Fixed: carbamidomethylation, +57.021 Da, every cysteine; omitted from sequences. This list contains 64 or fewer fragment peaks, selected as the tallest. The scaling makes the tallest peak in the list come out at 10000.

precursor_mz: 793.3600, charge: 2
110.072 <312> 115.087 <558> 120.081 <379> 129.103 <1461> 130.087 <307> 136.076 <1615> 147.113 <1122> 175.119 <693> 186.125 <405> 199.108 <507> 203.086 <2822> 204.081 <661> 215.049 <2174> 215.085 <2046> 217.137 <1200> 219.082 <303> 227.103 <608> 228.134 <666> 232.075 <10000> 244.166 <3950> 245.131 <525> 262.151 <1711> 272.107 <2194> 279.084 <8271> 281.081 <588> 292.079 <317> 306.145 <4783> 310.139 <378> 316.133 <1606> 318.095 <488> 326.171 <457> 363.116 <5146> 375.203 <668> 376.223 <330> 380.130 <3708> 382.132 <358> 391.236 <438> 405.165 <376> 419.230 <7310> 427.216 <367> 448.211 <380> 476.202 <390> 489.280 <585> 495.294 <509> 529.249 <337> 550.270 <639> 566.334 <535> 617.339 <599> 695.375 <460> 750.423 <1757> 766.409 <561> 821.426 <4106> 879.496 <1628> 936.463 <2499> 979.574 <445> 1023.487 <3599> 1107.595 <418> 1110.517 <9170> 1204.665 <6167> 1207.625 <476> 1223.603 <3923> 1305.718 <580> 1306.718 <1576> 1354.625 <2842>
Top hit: ACMLSSN(deam)GFQNISR
Probability: 0.99
Mods: deamidation on N7
Share of listed intensity explained: 40%
Protein match: Histone-lysine N-methyltransferase SETD2 (SETD2, Q9BYW2)
Residues: 713-726
Organism: Homo sapiens
Observed mass: 1584.705 Da
Order not fixed by the main ion series: A1-C2, G8-F9, N11-I12
Interpreted peaks: 120.081 [imm. F], 175.119 [y1], 204.081 [a2], 232.075 [b2], 262.151 [y2], 363.116 [b3], 405.165 [internal-CML], 476.202 [b4], 489.280 [y4], 617.339 [y5], 821.426 [y7], 936.463 [y8], 1023.487 [y9], 1110.517 [y10], 1223.603 [y11], 1354.625 [y12]

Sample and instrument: Species sampled: Homo sapiens. Experimental condition: strain: HEK293T; material: cells; method: Q Exactive, data-dependent MS/MS. Cleaved with trypsin. Fragmented by HCD.